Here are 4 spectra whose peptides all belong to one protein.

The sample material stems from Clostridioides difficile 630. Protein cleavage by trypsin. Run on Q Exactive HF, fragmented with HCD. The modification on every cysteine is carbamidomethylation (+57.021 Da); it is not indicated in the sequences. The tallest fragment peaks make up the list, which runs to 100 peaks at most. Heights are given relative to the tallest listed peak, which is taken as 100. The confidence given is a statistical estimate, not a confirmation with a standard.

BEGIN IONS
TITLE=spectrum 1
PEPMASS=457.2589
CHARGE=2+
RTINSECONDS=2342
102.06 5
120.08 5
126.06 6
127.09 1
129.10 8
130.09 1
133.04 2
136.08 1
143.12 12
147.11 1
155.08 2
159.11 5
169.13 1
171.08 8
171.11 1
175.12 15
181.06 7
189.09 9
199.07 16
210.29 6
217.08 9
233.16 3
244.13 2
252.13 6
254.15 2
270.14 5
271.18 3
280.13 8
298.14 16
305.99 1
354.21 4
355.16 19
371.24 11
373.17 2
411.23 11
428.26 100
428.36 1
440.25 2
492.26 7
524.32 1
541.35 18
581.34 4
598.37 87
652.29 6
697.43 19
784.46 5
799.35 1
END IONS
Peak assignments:
ion	m/z
a1	102.06
int GP-CO	127.09
int GI-CO	143.12
int GP	155.08
int GI	171.11
y1	175.12
a2	189.09
b2-H2O	199.07
b2	217.08
int SVG	244.13
int GPV	254.15
y5^2+	271.18
b3-H2O	298.14
y3-NH3	354.21
b4-H2O	355.16
y3	371.24
b4	373.17
y4-NH3	411.23
y4	428.26
y5-NH3	524.32
y5	541.35
y6-NH3	581.34
y6	598.37
y7	697.43
y8	784.46
Interpretation: ESVGIGPVR [99%]

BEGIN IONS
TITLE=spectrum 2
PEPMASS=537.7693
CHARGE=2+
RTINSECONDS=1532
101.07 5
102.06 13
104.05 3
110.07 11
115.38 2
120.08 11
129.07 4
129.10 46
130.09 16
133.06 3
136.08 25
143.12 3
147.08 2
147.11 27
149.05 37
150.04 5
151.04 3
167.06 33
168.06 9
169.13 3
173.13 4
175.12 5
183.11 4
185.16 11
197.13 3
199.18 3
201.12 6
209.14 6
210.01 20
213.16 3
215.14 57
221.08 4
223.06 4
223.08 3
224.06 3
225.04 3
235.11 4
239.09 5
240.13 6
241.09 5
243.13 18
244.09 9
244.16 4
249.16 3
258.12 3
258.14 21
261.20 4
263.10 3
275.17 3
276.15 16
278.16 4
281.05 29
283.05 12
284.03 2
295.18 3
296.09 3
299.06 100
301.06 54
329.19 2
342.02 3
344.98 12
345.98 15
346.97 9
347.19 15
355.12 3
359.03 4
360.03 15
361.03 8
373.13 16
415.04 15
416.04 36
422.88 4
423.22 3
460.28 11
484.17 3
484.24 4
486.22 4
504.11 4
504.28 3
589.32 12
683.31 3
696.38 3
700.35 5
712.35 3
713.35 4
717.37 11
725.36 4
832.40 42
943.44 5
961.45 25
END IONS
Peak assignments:
ion	m/z
Q immonium	101.07
E immonium	102.06
y1-H2O	129.10
y1-NH3	130.09
y1	147.11
a2	215.14
b2	243.13
y2-H2O	258.14
y2	276.15
y3-H2O	329.19
y3	347.19
int EDQ-H2O	355.12
int EDQ	373.13
y4	460.28
b4	486.22
y5	589.32
y6-NH3	700.35
y6	717.37
y7	832.40
y8	961.45
Interpretation: LEDQELAEK [99%]

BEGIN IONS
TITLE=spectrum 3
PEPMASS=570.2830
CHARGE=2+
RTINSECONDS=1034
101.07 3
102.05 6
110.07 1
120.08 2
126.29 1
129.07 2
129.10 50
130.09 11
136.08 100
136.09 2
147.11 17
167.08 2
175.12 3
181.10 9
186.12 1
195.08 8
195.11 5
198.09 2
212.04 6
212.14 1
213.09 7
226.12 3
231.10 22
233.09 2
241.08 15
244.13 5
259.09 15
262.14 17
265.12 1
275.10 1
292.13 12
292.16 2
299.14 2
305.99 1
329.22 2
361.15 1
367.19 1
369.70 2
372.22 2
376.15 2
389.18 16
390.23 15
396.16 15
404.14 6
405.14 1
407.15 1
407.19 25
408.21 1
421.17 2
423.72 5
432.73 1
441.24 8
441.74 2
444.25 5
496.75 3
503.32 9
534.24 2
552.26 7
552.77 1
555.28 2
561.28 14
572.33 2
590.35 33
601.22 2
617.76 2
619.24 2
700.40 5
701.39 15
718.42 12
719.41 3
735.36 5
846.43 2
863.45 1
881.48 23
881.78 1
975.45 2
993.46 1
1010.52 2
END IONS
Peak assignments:
ion	m/z
Q immonium	101.07
a1	102.05
y1-H2O	129.10
y1-NH3	130.09
Y immonium	136.08
y1	147.11
a2	231.10
b2-H2O	241.08
y2-H2O	244.13
b2	259.09
y2	262.14
int YQ	292.13
int SLK	329.22
y3-H2O	372.22
y3	390.23
b3-H2O	404.14
y7-NH3^2+	432.73
y7^2+	441.24
int SLKD	444.25
y8-H2O^2+	496.75
y4	503.32
p-H2O^2+	561.28
y5	590.35
b5-H2O	619.24
y6-H2O	700.40
y6-NH3	701.39
y6	718.42
y7	881.48
b8-H2O	975.45
b8	993.46
y8	1010.52
Interpretation: EEYQSLKDK [99%]

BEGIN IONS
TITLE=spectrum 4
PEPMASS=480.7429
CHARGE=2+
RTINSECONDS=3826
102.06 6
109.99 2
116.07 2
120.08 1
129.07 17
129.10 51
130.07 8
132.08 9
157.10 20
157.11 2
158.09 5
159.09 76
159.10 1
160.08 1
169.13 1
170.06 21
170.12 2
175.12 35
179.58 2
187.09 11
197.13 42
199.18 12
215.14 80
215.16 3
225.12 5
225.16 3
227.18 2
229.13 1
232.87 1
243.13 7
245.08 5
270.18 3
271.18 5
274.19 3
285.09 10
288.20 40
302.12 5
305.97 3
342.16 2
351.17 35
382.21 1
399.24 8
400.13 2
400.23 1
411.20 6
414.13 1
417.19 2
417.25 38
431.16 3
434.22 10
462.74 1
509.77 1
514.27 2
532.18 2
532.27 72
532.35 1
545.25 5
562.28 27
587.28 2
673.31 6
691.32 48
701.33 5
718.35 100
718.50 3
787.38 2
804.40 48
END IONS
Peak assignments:
ion	m/z
a1	102.06
y1-H2O	157.11
y1-NH3	158.09
W immonium	159.09
y1	175.12
a2	215.14
b2-H2O	225.12
b2	243.13
int DE	245.08
y2-NH3	271.18
y2	288.20
int WD	302.12
y5-NH3^2+	351.17
y3-H2O	399.24
b3-H2O	411.20
y3	417.25
int WDE	431.16
y4-H2O	514.27
y4	532.27
y5-NH3	701.33
y5	718.35
Interpretation: EIWDELR [99%]

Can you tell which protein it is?
Formate dehydrogenase-H (Selenocysteine) (fdhF, Q180G2).

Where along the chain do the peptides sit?
ESVGIGPVR (324-332), EIWDELR (499-505), LEDQELAEK (688-696), EEYQSLKDK (700-708).

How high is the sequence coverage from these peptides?
34 of 714 residues, which is 5%.